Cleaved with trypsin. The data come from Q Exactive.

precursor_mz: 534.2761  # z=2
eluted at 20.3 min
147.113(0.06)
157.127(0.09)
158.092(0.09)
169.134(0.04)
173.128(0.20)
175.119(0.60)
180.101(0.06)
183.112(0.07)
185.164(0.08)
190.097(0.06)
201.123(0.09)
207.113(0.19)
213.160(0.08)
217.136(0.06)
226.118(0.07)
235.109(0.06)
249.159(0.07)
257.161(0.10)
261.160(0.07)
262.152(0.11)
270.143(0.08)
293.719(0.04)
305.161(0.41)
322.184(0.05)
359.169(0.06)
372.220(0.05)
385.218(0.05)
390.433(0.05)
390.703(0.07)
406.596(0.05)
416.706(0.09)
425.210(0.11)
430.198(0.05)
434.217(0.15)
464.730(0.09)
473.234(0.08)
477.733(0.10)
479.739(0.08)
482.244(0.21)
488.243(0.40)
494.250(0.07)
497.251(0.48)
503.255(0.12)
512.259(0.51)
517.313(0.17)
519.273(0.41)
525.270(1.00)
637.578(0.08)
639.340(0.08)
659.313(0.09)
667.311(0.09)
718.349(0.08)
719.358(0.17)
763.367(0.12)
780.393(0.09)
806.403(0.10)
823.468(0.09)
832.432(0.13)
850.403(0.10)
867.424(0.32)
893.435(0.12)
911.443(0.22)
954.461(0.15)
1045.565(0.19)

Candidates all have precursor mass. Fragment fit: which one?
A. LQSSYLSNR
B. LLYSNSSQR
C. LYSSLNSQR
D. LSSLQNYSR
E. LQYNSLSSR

Final answer: D, LSSLQNYSR. Ion types: b and y; matched: 4 for A, 4 for B, 4 for C, 13 for D and 7 for E.

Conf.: 99%
Identified fragments:
158.09 y1-NH3
173.13 a2
175.12 y1
183.11 b2-H2O
201.12 b2
262.15 y2
270.14 b3-H2O
390.70 y6++
425.21 y3
434.22 y7++
477.73 y8++
525.27 p-H2O++
667.31 y5
763.37 y6-NH3
780.39 y6
806.40 b7
850.40 y7-NH3
867.42 y7
893.44 b8
954.46 y8